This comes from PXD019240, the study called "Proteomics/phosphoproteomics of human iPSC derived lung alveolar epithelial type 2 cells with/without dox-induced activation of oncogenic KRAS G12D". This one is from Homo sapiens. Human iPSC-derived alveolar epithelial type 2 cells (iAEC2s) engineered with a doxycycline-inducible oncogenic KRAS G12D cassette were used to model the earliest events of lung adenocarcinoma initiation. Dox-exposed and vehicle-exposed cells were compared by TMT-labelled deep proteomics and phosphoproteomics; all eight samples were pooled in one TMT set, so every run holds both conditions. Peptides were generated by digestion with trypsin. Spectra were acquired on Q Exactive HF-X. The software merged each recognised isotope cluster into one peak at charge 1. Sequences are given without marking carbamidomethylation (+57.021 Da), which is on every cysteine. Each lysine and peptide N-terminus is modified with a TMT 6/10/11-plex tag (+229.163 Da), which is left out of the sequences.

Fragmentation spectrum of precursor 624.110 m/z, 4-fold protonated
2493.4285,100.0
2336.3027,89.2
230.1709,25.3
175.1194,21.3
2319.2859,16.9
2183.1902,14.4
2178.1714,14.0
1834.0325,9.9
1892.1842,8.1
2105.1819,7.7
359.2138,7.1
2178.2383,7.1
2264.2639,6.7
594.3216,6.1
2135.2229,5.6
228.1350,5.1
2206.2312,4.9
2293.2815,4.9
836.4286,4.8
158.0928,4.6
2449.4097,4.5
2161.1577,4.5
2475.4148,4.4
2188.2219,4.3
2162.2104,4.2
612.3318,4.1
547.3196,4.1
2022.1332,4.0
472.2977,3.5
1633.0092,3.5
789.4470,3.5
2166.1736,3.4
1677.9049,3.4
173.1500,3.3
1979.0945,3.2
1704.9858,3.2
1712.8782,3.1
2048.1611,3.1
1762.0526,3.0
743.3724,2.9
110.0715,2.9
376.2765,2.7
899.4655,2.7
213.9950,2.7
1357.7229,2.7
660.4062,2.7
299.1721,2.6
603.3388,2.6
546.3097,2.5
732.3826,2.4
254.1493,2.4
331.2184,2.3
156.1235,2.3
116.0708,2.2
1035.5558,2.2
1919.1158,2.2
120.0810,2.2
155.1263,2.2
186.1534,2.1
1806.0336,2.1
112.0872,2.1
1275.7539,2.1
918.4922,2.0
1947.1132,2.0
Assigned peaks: y1 = 175.1194, y5 = 547.3196, y6 = 660.4062, y7 = 789.4470, y8 = 918.4922, y9 = 1275.7539, y10 = 1633.0092, y11 = 1762.0526, y13 = 2022.1332, y14 = 2135.2229, b1 = 359.2138, b2 = 472.2977, b3 = 603.3388, b4 = 732.3826, b8 = 1704.9858, b9 = 1834.0325, b10 = 1947.1132, b11 = 2048.1611, b12 = 2105.1819, b13 = 2206.2312, y1-NH3 = 158.0928, b13-H2O = 2188.2219, a1 = 331.2184, a9 = 1806.0336, a10 = 1919.1158, a13 = 2178.2383, p = 2493.4285, imm R-NH3 = 112.0872, whole tag = 230.1709
Candidates, best first:
1) ELMEEKKEEITGTLR (99%)
Modifications: only the fixed ones; Molecular formula: C100[13C]12H192N23[15N]3O34S; Calculated mass: 2492.4129 Da; Explained intensity: 50%; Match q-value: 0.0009; Protein: Talin-1 (TLN1, Q9Y490); Protein positions: 132-146; Measured neutral mass: 2492.411 Da; Stretches of unproven order: none